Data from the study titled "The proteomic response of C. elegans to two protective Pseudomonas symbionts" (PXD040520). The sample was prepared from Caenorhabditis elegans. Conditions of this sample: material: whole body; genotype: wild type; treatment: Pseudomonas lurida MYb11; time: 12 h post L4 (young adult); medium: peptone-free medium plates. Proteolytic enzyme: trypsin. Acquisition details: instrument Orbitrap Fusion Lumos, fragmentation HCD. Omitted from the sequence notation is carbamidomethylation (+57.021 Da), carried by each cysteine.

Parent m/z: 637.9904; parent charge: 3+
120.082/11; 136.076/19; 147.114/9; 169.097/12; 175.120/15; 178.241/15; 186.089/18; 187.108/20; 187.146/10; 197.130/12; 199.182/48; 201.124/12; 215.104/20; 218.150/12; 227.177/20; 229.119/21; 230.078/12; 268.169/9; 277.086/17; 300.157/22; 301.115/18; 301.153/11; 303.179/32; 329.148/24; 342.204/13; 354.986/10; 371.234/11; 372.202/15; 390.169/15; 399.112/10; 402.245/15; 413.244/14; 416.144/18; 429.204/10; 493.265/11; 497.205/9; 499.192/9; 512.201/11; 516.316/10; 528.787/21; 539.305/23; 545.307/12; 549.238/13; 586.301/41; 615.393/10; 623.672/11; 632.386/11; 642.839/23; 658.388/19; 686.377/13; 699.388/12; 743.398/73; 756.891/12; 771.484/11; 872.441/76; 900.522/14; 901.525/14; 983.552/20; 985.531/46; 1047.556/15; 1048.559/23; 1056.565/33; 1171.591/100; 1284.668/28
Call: VDNADLIDALEGFHVGAR 99%
PTMs: none | Molecular formula: C83H130N24O28 | Calculated monoisotopic mass: 1910.9486 Da | Mass error: +0.4 ppm | Share of listed intensity explained: 71% | Source protein: CRAL-TRIO domain-containing protein (C11H1.9, Q5WRP2) | Protein's organism: Caenorhabditis elegans | Precursor neutral mass: 1910.949 Da | Order not fixed by the main ion series: V1-D2, G16-A17
Explained peaks: [(120.08, "imm F"), (175.12, "y1"), (186.09, "NA internal"), (187.11, "a2"), (199.18, "LI-CO internal"), (201.12, "DL-CO internal"), (215.10, "b2"), (227.18, "LI internal"), (229.12, "DL internal"), (230.08, "DN internal"), (300.16, "ADL internal"), (301.12, "DNA internal"), (301.15, "a3"), (303.18, "y3"), (329.15, "b3"), (342.20, "DLI internal"), (372.20, "y7++"), (402.25, "y4"), (413.24, "ADLI internal"), (416.14, "DNAD internal"), (493.27, "y9++"), (497.21, "b5-H2O"), (528.79, "y10++"), (539.31, "y5"), (586.30, "y11++"), (642.84, "y12++"), (686.38, "y6"), (699.39, "y13++"), (743.40, "y7"), (756.89, "y14++"), (872.44, "y8"), (985.53, "y9"), (1056.57, "y10"), (1171.59, "y11"), (1284.67, "y12")]